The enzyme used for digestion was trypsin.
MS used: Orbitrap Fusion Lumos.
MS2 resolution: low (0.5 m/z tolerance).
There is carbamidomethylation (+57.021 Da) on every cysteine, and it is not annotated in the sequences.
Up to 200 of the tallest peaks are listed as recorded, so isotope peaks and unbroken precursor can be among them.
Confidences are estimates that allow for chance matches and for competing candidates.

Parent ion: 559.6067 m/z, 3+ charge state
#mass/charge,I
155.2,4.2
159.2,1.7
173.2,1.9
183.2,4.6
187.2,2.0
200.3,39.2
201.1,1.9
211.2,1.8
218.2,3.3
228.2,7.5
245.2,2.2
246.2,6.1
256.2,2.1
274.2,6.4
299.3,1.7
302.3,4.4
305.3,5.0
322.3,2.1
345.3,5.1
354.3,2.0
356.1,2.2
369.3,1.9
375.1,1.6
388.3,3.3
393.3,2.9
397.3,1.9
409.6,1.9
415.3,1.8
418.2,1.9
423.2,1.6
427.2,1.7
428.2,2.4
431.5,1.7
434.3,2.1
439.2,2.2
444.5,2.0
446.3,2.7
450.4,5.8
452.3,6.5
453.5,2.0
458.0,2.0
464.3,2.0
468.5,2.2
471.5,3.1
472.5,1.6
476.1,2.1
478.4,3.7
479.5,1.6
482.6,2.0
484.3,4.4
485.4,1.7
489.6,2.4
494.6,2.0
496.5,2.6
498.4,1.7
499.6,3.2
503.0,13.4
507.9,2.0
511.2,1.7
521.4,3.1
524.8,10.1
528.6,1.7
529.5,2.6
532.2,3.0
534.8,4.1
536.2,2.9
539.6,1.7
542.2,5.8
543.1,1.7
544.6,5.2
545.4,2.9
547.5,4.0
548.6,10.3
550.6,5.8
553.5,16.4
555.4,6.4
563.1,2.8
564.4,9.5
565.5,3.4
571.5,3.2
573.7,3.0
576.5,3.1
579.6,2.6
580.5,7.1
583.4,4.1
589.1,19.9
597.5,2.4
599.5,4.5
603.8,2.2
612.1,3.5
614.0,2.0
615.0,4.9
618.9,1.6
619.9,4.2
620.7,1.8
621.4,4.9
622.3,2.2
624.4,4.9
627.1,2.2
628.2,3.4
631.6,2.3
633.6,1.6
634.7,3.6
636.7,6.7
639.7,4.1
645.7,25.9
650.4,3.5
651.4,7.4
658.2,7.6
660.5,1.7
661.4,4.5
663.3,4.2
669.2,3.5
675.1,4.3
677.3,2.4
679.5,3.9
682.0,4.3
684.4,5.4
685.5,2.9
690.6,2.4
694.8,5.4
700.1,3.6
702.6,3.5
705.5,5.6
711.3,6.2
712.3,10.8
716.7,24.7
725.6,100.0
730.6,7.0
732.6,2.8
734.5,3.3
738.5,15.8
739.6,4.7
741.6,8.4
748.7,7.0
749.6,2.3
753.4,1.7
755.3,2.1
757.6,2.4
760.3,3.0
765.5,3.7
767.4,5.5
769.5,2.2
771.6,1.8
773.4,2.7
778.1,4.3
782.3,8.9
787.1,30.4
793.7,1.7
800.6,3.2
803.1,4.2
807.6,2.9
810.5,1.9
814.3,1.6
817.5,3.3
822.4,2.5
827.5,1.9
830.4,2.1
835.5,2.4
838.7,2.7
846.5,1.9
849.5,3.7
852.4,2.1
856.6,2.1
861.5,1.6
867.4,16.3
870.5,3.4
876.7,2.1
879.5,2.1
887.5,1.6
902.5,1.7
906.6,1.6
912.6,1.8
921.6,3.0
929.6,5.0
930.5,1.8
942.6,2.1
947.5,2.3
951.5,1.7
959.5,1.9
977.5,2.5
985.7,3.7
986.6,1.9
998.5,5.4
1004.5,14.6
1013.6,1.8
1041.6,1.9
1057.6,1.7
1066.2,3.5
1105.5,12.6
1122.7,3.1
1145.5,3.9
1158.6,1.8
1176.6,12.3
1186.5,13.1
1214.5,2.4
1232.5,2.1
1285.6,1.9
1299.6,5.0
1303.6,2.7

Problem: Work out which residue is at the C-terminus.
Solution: Lysine, symbol K.

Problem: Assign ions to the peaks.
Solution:
mz,ion
218.2,y2 +AK
305.3,y3 +S
452.3,y4 +F
651.4,y6 +AQ
738.5,y7 +S
867.4,y8 +E
1004.5,y9 +H
503.0,y9 2+
1105.5,y10 +T
553.5,y10 2+
1176.6,y11 +A
589.1,y11 2+
645.7,y12 2+ +L
725.6,y13 2+ +C
782.3,y14 2+ +I
228.2,b2 +NI
388.3,b3 +C
716.7,y13-H2O 2+
200.3,a2 or y2-H2O
739.6,y7 isotope

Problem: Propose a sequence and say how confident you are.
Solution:
* NICLATHESAQFSAK (0.99)

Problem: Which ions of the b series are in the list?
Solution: b2 and b3.

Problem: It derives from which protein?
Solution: T-kininogen 1-like (LOC110088341, A0A6J0V005), residues 427 to 441.